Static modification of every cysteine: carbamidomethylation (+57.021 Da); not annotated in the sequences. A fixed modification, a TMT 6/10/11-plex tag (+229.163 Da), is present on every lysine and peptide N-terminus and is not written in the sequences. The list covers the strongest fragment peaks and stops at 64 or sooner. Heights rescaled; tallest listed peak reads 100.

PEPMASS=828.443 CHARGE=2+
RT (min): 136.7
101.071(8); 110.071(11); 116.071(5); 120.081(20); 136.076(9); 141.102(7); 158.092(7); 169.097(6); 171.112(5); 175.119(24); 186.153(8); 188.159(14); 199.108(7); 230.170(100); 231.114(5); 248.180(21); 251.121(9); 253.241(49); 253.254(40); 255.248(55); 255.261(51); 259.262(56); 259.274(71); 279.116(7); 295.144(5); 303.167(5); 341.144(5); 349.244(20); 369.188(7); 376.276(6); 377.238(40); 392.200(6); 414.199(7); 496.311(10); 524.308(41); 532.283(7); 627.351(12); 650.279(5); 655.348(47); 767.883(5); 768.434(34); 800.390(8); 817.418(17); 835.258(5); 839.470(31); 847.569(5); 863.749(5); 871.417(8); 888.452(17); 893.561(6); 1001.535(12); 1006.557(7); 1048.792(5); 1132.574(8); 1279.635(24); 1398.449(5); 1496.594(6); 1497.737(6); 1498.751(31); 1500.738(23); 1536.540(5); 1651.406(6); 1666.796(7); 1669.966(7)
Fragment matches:
y1	175.119
y4	532.283
y7	817.418
y8	888.452
y9	1001.535
y10	1132.574
y11	1279.635
b1	377.238
b2	524.308
b3	655.348
b4	768.434
b5	839.470
y1-NH3	158.092
y7-NH3	800.390
y8-NH3	871.417
a1	349.244
a2	496.311
a3	627.351
int FMI	392.200
int PTSQ	414.199
imm. Q	101.071
imm. F	120.081
tag ion	230.170
Peptide call: FFMIAPTSQQTR [99%]
Elemental formula: C72[13C]4H119N18[15N]O20S | Monoisotopic mass: 1654.8704 Da | Intensity explained: 46% | Cleavages seen: 7 of 11 | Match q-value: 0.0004 | Protein's organism: Mytilus galloprovincialis | Order not shown by the fragments: P6-S8, Q9-T11

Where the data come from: The biological material was derived from Mytilus galloprovincialis. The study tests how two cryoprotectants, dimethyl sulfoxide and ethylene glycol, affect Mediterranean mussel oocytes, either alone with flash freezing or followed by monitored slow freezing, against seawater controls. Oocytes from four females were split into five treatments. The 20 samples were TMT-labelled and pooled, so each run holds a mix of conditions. Experimental condition: material: oocytes; multiplexed conditions: seawater control, DMSO 1.5 M, ethylene glycol 1.5 M, each cryoprotectant with flash freezing or monitored slow freezing; fraction: 8. The protease used was trypsin. Measurements were performed with LTQ Orbitrap Elite as the instrument.